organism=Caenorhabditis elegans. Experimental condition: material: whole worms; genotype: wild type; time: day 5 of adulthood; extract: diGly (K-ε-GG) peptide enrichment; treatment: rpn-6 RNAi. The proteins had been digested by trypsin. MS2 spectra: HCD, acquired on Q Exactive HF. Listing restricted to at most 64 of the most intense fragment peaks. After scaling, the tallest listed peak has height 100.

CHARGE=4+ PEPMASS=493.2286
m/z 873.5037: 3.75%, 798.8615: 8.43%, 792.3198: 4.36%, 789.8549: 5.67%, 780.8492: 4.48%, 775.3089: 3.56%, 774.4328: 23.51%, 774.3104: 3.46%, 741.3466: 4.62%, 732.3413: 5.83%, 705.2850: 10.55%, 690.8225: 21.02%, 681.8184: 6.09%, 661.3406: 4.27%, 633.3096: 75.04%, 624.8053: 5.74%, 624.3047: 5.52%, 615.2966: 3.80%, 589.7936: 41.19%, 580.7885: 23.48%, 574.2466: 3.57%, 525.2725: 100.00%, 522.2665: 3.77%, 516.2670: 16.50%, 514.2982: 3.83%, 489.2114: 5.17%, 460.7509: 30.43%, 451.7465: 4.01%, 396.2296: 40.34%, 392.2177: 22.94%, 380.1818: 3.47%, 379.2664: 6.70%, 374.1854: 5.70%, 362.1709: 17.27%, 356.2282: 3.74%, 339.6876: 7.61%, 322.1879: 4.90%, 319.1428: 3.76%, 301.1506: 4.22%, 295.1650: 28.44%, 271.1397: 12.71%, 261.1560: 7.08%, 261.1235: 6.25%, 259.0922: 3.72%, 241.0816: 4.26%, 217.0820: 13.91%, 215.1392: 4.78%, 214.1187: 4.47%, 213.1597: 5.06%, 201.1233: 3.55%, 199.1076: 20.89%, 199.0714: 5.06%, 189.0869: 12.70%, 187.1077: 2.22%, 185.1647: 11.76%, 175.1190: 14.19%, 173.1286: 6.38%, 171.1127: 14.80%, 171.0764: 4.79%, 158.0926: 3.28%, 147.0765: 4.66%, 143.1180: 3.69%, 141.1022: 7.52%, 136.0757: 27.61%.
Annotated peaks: 175.1190 (y1 +R), 322.1879 (y2 +F), 522.2665 (y4 +EA), 339.6876 (y5²⁺ +R), 396.2296 (y6²⁺ +I), 460.7509 (y7²⁺ +E), 525.2725 (y8²⁺ +E), 589.7936 (y9²⁺ +E), 633.3096 (y10²⁺ +S), 690.8225 (y11²⁺ +D), 741.3466 (y12²⁺ +T), 798.8615 (y13²⁺ +D), 374.1854 (b2 +MK(+114.04)), 489.2114 (b3 +D), 705.2850 (b5 +TD), 792.3198 (b6 +S), 158.0926 (y1-NH3), 661.3406 (y5-NH3), 774.4328 (y6-NH3), 451.7465 (y7-H2O²⁺), 516.2670 (y8-H2O²⁺), 580.7885 (y9-H2O²⁺), 624.3047 (y10-H2O²⁺), 681.8184 (y11-H2O²⁺), 732.3413 (y12-H2O²⁺), 789.8549 (y13-H2O²⁺), 774.3104 (b6-H2O), 189.0869 (internal DT-CO), 199.0714 (internal DT-H2O), 217.0820 (internal DT), 241.0816 (internal EE-H2O), 259.0922 (internal EE), 574.2466 (internal K(+114.04)DTD), 624.8053 (y10-H2O²⁺ 13C)
Leading candidate: MK(+114.04)DTDSEEEIREAFR
Posterior probability: 99%
Not ruled out: -
Formula: C80H128N24O32S; Calculated mass: 1968.8847 Da; Precursor error: +0.3 ppm; Explained intensity: 67%; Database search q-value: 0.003; Organism: Caenorhabditis elegans; Order taken from the database: M1-K2, E12-A13